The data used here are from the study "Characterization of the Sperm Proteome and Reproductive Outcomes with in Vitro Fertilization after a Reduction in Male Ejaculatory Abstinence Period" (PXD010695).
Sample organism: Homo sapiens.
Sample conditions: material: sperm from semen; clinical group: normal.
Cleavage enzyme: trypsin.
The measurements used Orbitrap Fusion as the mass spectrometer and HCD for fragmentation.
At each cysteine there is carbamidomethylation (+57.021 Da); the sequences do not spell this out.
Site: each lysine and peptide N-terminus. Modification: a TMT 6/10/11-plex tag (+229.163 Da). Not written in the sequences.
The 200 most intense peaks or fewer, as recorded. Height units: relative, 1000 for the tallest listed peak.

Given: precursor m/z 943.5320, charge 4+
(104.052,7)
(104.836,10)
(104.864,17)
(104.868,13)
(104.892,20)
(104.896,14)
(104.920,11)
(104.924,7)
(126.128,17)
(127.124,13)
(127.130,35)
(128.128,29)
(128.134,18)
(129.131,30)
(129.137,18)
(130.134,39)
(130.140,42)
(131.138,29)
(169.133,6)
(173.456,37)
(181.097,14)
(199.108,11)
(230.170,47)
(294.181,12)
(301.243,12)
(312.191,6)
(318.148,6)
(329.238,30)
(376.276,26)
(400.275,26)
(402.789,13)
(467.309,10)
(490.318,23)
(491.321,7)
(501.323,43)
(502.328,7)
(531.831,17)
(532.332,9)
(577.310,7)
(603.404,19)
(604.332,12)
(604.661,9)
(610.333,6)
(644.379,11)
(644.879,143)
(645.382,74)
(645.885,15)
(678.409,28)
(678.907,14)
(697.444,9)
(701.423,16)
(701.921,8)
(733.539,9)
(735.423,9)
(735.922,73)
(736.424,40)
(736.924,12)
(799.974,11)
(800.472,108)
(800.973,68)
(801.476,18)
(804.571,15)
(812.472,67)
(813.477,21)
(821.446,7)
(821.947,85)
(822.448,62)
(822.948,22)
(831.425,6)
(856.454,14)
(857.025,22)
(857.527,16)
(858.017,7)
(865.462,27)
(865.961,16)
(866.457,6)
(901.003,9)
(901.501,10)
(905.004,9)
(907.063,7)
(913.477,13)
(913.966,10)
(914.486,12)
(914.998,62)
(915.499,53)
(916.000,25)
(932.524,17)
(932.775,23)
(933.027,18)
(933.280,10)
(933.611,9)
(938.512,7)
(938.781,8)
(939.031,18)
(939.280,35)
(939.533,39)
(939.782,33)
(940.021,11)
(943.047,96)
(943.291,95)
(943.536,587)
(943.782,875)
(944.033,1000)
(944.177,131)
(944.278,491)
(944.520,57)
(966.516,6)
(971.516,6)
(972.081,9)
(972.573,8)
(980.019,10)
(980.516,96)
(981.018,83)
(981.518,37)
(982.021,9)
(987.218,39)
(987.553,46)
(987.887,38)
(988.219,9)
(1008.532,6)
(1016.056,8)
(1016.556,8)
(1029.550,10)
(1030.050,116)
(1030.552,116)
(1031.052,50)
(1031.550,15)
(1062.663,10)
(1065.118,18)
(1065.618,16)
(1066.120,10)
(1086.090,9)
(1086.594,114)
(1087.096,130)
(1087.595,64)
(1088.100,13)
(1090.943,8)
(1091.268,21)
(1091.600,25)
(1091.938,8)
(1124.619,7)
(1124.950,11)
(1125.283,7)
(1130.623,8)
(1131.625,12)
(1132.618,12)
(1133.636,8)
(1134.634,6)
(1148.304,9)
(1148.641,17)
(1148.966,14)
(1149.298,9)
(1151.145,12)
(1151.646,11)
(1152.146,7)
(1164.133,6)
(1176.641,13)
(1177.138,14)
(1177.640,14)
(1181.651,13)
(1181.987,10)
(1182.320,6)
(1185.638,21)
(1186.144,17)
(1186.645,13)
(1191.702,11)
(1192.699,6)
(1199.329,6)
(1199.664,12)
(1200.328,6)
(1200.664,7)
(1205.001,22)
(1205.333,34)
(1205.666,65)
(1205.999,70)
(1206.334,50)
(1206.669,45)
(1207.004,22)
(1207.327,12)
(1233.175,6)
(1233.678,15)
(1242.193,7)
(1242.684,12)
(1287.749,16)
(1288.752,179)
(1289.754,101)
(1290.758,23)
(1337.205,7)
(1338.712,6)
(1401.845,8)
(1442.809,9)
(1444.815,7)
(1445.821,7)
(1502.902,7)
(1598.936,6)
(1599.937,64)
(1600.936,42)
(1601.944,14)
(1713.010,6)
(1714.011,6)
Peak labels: 104.05 (immonium M) | 126.13 (reporter ion) | 127.12 (reporter ion) | 127.13 (reporter ion) | 128.13 (reporter ion) | 128.13 (reporter ion) | 129.13 (reporter ion) | 129.14 (reporter ion) | 130.13 (reporter ion) | 130.14 (reporter ion) | 131.14 (reporter ion) | 181.10 (internal-TP-H2O) | 199.11 (internal-TP) | 230.17 (cleaved tag) | 294.18 (internal-LPT-H2O) | 301.24 (a(1)+) | 312.19 (internal-LPT) | 318.15 (internal-SVM) | 329.24 (b(1)+) | 376.28 (y(1)+) | 400.28 (b(2)+) | 402.79 (y(3)++) | 467.31 (y(4)++) | 501.32 (b(3)+) | 502.33 (b(3)+ isotope) | 531.83 (y(5)++) | 532.33 (y(5)++ isotope) | 644.88 (y(7)++) | 645.38 (y(7)++ isotope) | 645.89 (y(7)++ 2nd isotope) | 678.41 (b(8)++) | 678.91 (b(8)++ isotope) | 697.44 (b(5)+) | 701.42 (y(8)++) | 701.92 (y(8)++ isotope) | 733.54 (y(2)+) | 735.92 (b(9)++) | 736.42 (b(9)++ isotope) | 736.92 (b(9)++ 2nd isotope) | 800.47 (y(10)++) | 800.97 (y(10)++ isotope) | 801.48 (y(10)++ 2nd isotope) | 804.57 (y(3)+) | 812.47 (b(6)+) | 813.48 (b(6)+ isotope) | 821.95 (b(11)++) | 822.45 (b(11)++ isotope) | 822.95 (b(11)++ 2nd isotope) | 856.45 (b(12)-H2O++) | 865.46 (b(12)++) | 865.96 (b(12)++ isotope) | 866.46 (b(12)++ 2nd isotope) | 913.48 (internal-PEEEAK) | 914.49 (internal-PEEEAK isotope) | 915.00 (b(13)++) | 915.50 (b(13)++ isotope) | 916.00 (b(13)++ 2nd isotope) | 939.03 (parent-H2O++++) | 939.28 (parent-NH3++++) | 939.53 (parent-NH3++++ isotope) | 939.78 (parent-NH3++++ 2nd isotope) | 943.54 (parent++++) | 943.78 (parent++++ isotope) | 944.03 (parent++++ 2nd isotope) | 944.28 (parent++++ 3rd isotope) | 971.52 (b(14)-H2O++) | 980.52 (b(14)++) | 981.02 (b(14)++ isotope) | 981.52 (b(14)++ 2nd isotope) | 982.02 (b(14)++ 3rd isotope) | 987.22 (y(20)+++) | 987.55 (y(20)+++ isotope) | 987.89 (y(20)+++ 2nd isotope) | 988.22 (y(20)+++ 3rd isotope) | 1030.05 (b(15)++) | 1030.55 (b(15)++ isotope) | 1031.05 (b(15)++ 2nd isotope) | 1031.55 (b(15)++ 3rd isotope) | 1062.66 (y(5)+) | 1065.12 (y(15)++) | 1065.62 (y(15)++ isotope) | 1066.12 (y(15)++ 2nd isotope) | 1086.59 (b(16)++) | 1087.10 (b(16)++ isotope) | 1087.60 (b(16)++ 2nd isotope) | 1088.10 (b(16)++ 3rd isotope) | 1090.94 (y(23)+++) | 1091.27 (y(23)+++ isotope) | 1091.60 (y(23)+++ 2nd isotope) | 1091.94 (y(23)+++ 3rd isotope) | 1124.62 (y(24)+++) | 1124.95 (y(24)+++ isotope) | 1125.28 (y(24)+++ 2nd isotope) | 1132.62 (b(25)+++) | 1148.30 (y(25)+++) | 1148.64 (y(25)+++ isotope) | 1148.97 (y(25)+++ 2nd isotope) | 1149.30 (y(25)+++ 3rd isotope) | 1151.15 (y(17)++) | 1151.65 (y(17)++ isotope) | 1152.15 (y(17)++ 2nd isotope) | 1176.64 (b(18)-H2O++) | 1177.14 (b(18)-H2O++ isotope) | 1177.64 (b(18)-H2O++ 2nd isotope) | 1185.64 (b(18)++) | 1186.14 (b(18)++ isotope) | 1186.65 (b(18)++ 2nd isotope) | 1191.70 (y(6)+) | 1192.70 (y(6)+ isotope) | 1233.18 (b(19)-H2O++) | 1233.68 (b(19)-NH3++) | 1242.19 (b(19)++) | 1288.75 (y(7)+) | 1289.75 (y(7)+ isotope) | 1290.76 (y(7)+ 2nd isotope) | 1401.85 (y(8)+) | 1599.94 (y(10)+) | 1600.94 (y(10)+ isotope) | 1601.94 (y(10)+ 2nd isotope) | 1713.01 (y(11)+) | 1714.01 (y(11)+ isotope)
ID: VATPVDWKDGDSVMVLPTIPEEEAKK (near certain)
Modifications: only the fixed ones | Formula: C159[13C]16H284N34[15N]4O50S | Theoretical neutral mass: 3770.0987 Da | Explained intensity: 82% | Bonds covered: 21 of 25 | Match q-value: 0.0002 | Source protein: Peroxiredoxin-6 (PRDX6, P30041) | Location: 175-200 | Protein's organism: Homo sapiens | Neutral mass: 3770.099 Da | Residues whose order the peaks leave open: P4-V5, W7-K8, G10-D11, P17-T18